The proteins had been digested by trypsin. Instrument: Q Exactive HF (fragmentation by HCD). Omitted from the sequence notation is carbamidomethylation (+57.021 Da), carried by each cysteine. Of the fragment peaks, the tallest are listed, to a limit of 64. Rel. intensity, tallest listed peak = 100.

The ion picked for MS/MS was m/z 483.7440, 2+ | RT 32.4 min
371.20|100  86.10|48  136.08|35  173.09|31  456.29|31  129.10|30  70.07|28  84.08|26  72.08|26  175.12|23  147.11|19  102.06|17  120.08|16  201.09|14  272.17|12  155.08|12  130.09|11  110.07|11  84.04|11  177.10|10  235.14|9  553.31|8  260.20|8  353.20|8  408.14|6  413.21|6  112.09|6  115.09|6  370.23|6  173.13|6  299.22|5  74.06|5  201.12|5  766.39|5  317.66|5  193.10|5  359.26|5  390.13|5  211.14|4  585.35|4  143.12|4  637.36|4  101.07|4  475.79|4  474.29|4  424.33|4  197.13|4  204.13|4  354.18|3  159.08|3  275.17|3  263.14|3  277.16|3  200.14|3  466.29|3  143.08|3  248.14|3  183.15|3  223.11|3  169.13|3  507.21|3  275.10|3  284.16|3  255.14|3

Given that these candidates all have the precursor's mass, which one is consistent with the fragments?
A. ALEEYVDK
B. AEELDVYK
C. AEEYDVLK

C, sequence AEEYDVLK.

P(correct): 0.99
Peaks accounted for: y1 = 147.11, y2 = 260.20, y3 = 359.26, y4 = 474.29, y5 = 637.36, y6 = 766.39, b2 = 201.09, y1-H2O = 129.10, y1-NH3 = 130.09, a2 = 173.09, internal EYD-H2O = 390.13, internal EYD = 408.14, internal EYDV = 507.21, imm. V = 72.08, imm. E-H2O = 84.04, imm. K-NH3 = 84.08, imm. L/I = 86.10, imm. E = 102.06, imm. Y = 136.08